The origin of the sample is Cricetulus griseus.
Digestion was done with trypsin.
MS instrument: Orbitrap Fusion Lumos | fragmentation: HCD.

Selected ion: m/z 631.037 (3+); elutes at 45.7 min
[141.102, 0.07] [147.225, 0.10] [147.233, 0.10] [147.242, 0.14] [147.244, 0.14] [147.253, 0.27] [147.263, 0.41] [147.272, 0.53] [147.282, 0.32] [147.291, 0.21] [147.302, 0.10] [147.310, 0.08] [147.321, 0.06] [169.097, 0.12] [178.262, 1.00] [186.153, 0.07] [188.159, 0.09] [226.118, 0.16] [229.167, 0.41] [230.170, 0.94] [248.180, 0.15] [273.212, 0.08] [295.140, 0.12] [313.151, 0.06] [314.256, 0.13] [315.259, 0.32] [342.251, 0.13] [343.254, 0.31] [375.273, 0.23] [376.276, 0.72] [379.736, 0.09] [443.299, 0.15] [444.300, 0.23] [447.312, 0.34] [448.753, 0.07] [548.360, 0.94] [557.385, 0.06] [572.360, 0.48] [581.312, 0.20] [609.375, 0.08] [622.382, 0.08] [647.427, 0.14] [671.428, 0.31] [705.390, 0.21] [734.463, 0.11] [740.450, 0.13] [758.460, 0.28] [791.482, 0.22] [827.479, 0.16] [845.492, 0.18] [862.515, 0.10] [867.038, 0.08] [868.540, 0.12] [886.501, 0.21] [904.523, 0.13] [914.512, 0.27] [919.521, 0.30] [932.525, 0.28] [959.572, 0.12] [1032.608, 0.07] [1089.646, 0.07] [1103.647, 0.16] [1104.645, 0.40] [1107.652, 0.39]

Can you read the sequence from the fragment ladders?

Precursor: m/z 631.037; charge: 3+; neutral mass: 1890.089 Da.

y ladder, read from the C-terminal end, beginning with water plus a proton (19.018):
y1 376.276: +357.258 = K(+229.16)
y2 447.312: +71.036 = A
y3 548.360: +101.048 = T
y4 647.427: +99.067 = V
y5 734.463: +87.036 = S
y6 791.482: +57.019 = G
y7 862.515: +71.033 = A
y8 959.572: +97.057 = P
Interval from the last y ion to the full peptide (MH+): 931.52 = a gap of unknown composition

b ions: N-terminus first, starting mass one proton (1.007):
b1 343.254: +342.247 = L/I with the terminal +229.16
b2 444.300: +101.046 = T
b3 572.360: +128.060 = Q
b4 671.428: +99.068 = V
b5 758.460: +87.032 = S
b6 845.492: +87.032 = S
b7 932.525: +87.033 = S

The matched sequence, (tmt)-ITQVSSSPAGSVTAK(tmt), has a theoretical mass of 1890.083 Da. These steps cannot tell L from I.

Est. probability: 0.99
Identified fragments: 376.276 [y1]; 447.312 [y2]; 548.360 [y3]; 647.427 [y4]; 734.463 [y5]; 791.482 [y6]; 862.515 [y7]; 959.572 [y8]; 343.254 [b1]; 444.300 [b2]; 572.360 [b3]; 671.428 [b4]; 758.460 [b5]; 845.492 [b6]; 932.525 [b7]; 740.450 [b5-H2O]; 827.479 [b6-H2O]; 914.512 [b7-H2O]; 315.259 [a1]; 226.118 [internal PAG]; 313.151 [internal SPAG]; 230.170 [cleaved tag]